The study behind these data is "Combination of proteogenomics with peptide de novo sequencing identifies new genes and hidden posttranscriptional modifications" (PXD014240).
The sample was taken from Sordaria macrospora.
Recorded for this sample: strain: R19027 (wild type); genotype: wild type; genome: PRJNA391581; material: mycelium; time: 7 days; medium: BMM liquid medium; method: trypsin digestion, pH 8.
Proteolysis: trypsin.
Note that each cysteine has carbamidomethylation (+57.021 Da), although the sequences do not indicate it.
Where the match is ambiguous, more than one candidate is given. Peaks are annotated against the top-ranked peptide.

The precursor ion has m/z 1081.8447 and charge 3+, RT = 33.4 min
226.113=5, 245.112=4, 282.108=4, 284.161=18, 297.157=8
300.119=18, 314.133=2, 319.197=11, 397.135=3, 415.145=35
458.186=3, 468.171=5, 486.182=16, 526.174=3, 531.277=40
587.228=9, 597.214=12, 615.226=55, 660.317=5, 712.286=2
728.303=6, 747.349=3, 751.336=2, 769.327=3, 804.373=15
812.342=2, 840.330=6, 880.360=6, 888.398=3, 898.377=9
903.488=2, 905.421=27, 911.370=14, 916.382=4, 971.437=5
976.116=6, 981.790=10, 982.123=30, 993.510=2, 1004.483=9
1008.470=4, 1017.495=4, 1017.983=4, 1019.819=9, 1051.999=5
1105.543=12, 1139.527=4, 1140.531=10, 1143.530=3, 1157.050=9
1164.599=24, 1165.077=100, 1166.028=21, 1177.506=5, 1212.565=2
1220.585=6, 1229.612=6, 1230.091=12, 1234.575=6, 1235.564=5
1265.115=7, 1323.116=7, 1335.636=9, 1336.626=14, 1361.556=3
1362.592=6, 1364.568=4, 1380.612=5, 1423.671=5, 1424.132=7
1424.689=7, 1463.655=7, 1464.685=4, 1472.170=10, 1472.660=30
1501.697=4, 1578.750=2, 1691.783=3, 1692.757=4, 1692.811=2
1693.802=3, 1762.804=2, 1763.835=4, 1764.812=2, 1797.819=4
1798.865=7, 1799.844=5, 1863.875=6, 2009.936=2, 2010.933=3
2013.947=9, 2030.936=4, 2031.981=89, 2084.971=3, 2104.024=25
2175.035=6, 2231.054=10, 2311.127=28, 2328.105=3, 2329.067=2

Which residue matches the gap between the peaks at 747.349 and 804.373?
The gap amounts to 57.024; the matching residue is glycine (G) at residue mass 57.021.

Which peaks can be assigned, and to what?
y3 319.197; y5 531.277; y6 660.317; y7 747.349; y8 804.373; y9 905.421; y10 1004.483; y11 1105.543; y12 1234.575; y13 1335.636; y16 1691.783; y18 1863.875; y20 2031.981; y21^2 1051.999; y23 2231.054; y24 2328.105; y32^2 1578.750; b9 916.382; b15 1380.612; b21 2009.936; b25^2 1220.585; y9-NH3 888.398; y20-H2O 2013.947; y21-H2O 2084.971; y24-NH3 2311.127; b3-H2O 284.161; b8-H2O 769.327; b9-H2O 898.377; b15-H2O 1362.592; b16-H2O 1463.655; b19-H2O 1762.804; PSD-H2O internal 282.108; PGAA internal 297.157; PSD internal 300.119; SEP internal 314.133; PSDD internal 415.145; PSDDA internal 486.182; PSDDAE internal 615.226; b21 isotope 2010.933

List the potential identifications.
STLPSDDAEPGAAPATANNKTETVTGSEPDTAK - very strong

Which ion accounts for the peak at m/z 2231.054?
The peak at m/z 2231.054 is y23: the last 23 residues (GAAPATANNKTETVTGSEPDTAK), charge 1+.

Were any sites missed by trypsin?
Yes, 1: after K20.